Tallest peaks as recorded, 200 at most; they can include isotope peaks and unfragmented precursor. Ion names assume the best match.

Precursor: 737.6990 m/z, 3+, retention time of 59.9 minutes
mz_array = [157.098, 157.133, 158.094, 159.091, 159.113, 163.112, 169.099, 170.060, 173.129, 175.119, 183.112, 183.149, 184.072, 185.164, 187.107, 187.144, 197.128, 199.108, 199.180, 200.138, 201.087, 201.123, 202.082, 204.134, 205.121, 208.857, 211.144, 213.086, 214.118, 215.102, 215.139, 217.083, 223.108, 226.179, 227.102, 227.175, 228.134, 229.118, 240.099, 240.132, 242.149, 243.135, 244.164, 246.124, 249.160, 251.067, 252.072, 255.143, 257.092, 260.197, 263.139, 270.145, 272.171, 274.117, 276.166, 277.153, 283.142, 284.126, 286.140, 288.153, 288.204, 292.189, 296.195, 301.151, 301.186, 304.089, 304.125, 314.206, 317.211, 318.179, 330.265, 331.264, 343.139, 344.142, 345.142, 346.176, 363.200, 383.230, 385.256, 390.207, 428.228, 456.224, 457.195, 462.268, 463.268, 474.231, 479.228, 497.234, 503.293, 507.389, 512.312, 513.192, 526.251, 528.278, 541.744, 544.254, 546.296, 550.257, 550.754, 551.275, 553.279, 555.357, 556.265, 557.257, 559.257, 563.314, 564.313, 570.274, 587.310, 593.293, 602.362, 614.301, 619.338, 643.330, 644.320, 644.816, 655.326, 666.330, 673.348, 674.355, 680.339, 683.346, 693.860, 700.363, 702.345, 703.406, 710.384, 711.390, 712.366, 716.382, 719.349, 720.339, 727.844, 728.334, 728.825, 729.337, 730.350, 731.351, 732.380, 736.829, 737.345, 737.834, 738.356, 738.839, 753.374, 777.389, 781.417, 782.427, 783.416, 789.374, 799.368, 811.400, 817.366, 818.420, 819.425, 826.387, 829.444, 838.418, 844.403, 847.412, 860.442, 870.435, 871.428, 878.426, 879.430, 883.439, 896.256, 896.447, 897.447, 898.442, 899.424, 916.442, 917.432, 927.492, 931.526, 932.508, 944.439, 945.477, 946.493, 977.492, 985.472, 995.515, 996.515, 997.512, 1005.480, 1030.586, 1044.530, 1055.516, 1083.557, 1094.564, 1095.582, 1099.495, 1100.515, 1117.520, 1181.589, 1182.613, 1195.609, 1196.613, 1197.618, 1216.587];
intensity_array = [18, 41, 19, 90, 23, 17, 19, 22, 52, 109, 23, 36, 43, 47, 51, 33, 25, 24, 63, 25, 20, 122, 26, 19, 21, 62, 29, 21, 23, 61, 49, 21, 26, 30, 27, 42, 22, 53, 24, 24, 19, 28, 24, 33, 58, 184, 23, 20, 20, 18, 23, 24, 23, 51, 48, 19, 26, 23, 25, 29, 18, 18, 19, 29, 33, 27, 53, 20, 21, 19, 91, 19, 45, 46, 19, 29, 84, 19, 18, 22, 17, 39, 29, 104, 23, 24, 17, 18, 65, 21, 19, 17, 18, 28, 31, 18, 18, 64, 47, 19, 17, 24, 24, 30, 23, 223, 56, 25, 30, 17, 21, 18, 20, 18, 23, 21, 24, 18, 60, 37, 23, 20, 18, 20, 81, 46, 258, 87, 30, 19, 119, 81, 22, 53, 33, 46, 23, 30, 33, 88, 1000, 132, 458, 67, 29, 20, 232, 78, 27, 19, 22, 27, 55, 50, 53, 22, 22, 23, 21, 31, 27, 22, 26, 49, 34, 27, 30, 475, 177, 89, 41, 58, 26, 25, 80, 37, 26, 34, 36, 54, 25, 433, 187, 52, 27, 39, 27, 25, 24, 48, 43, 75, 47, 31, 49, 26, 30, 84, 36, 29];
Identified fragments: 175.119 = y1, 276.166 = y2, 363.200 = y3, 462.268 = y4, 563.314 = y5, 710.384 = y6, 781.417 = y7, 896.447 = y8, 995.515 = y9, 1094.564 = y10, 274.117 = b2, 474.231 = b4, 587.310 = b5, 702.345 = b6, 817.366 = b7, 916.442 = b8, 1117.520 = b10, 1216.587 = b11, 158.094 = y1-NH3, 346.176 = y3-NH3, 546.296 = y5-NH3, 878.426 = y8-H2O, 977.492 = y9-H2O, 860.442 = y16-H2O++, 343.139 = b3-H2O, 456.224 = b4-H2O, 799.368 = b7-H2O, 1099.495 = b10-H2O, 246.124 = a2, 674.355 = a6, 789.374 = a7, 159.113 = int(SV-CO), 169.099 = int(SV-H2O), 173.129 = int(SI-CO), 183.112 = int(SI-H2O), 184.072 = int(NS-H2O), 187.107 = int(SV), 199.180 = int(IL-CO), 201.123 = int(SI), 202.082 = int(NS), 214.118 = int(VN), 215.102 = int(DV), 227.175 = int(IL), 229.118 = int(LD), 270.145 = int(SSI-H2O), 283.142 = int(VNS-H2O), 286.140 = int(VDA), 288.153 = int(SSI), 296.195 = int(SIL-H2O), 301.151 = int(VNS), 314.206 = int(SIL), 344.142 = int(LDD), 159.091 = immonium W, 345.142 = int(LDD) M+1, 463.268 = y4 M+1, 564.313 = y5 M+1, 711.390 = y6 M+1, 782.427 = y7 M+1, 879.430 = y8-H2O M+1, 897.447 = y8 M+1, 898.442 = y8 M+2, 996.515 = y9 M+1, 997.512 = y9 M+2
Top hit: WSSILDDVNSVVDAFTVSTR
How sure: 99%
Modifications: none
Elemental formula: C97H151N25O34
Monoisotopic mass: 2210.0855 Da
Matched intensity: 43%
Measured neutral mass: 2210.075 Da

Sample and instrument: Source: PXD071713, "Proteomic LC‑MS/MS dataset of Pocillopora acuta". Species of origin: Pocillopora acuta. Sample conditions: material: whole larvae (pool of 10); time: stage 4 settler. Peptides were generated by digestion with trypsin. The mass spectrometer used was Q Exactive HF, with HCD as the fragmentation method.